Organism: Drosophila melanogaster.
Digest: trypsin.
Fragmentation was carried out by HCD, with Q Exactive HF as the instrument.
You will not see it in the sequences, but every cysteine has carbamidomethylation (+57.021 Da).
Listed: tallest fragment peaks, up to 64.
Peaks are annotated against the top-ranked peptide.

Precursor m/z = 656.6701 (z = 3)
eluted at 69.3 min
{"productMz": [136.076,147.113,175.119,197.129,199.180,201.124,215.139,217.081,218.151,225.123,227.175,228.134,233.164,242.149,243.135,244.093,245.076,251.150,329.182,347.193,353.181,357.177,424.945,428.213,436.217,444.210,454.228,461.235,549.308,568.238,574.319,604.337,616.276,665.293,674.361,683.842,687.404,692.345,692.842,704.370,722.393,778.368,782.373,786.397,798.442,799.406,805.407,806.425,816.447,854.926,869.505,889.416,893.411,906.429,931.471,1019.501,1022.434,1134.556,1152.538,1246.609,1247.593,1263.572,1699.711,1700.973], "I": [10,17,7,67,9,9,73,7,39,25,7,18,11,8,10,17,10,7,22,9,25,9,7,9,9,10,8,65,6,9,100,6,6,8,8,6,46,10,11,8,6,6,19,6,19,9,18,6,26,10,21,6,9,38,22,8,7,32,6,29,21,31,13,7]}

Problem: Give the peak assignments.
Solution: {"y1 +K": 147.11, "y2 +A": 218.15, "y3 +E": 347.19, "y4 +N": 461.24, "y5 +L": 574.32, "y6 +L": 687.40, "y7 +E": 816.45, "y8 +D": 931.47, "y11 +SDL": 1246.61, "y12 2+ +H": 692.35, "y14 2+ +TL": 799.41, "b2 +EL": 243.14, "b6": 722.39, "b10": 1152.54, "y2-NH3": 201.12, "y3-H2O": 329.18, "y4-NH3": 444.21, "y7-H2O": 798.44, "y15-NH3 2+": 854.93, "b2-H2O": 225.12, "b3-H2O": 353.18, "b4-H2O": 454.23, "b6-H2O": 704.37, "b8-H2O": 906.43, "b9-H2O": 1019.50, "b10-H2O": 1134.56, "b11-H2O": 1263.57, "a2": 215.14, "internal-LL-CO": 199.18, "internal-DE-CO": 217.08, "internal-LL": 227.18, "internal-LN": 228.13, "internal-LQ": 242.15, "internal-NE": 244.09, "internal-DE": 245.08, "internal-LH": 251.15, "internal-LNE": 357.18, "internal-LNEA": 428.21, "y12 2+ 13C": 692.84}

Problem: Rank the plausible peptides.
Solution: ELQTLHSDLDELLNEAK
How sure: high, 99%
Not ruled out: none close